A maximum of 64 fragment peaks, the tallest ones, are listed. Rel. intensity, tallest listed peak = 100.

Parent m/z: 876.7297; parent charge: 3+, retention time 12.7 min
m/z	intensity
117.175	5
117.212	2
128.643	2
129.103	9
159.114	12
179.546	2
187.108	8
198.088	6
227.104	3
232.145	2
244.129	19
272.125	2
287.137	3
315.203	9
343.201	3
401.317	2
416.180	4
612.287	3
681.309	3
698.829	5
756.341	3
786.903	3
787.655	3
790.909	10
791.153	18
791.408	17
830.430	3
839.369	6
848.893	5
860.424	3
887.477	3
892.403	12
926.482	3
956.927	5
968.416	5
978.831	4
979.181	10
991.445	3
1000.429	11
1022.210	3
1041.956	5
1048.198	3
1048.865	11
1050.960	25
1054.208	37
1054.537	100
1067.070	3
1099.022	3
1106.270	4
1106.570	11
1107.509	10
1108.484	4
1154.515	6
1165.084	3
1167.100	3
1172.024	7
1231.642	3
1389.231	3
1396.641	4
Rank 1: GSAAELTSESGQNGGKSVEGTGSSSMGR
Estimated confidence: highly likely, 90%
Molecular formula: C101H170N34O46S
Precursor error: -2.1 ppm
Matched intensity: 11%
Protein match: 4Fe-4S ferredoxin, iron-sulphur binding, conserved site (DEACI_1303, A0A8S0X498)
Residues: 187-214
Protein's organism: Acididesulfobacillus acetoxydans
Observed mass: 2627.167 Da
Order not shown by the fragments: G1-A4, L6-N13, G14-K16, S17-V18, G20-T21, G22-M26, G27-R28
Explained peaks:
232.15  y2
681.31  y7
839.37  y9
968.42  y10
1154.52  y12
1396.64  y15
698.83  y15 2+
287.14  b4
416.18  b5
991.45  y21-NH3 2+
1041.96  y22-NH3 2+
198.09  b3-H2O

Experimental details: Organism: Acididesulfobacillus acetoxydans. Conditions of this sample: strain: DSM 29876; material: cells; medium: anoxic basal medium with glycerol and yeast extract; time: mid-exponential phase; treatment: sulfate as electron acceptor (20 mM sulfate). Proteolysis: trypsin. Peptides were fragmented with HCD and the spectra were recorded on Orbitrap Exploris 480.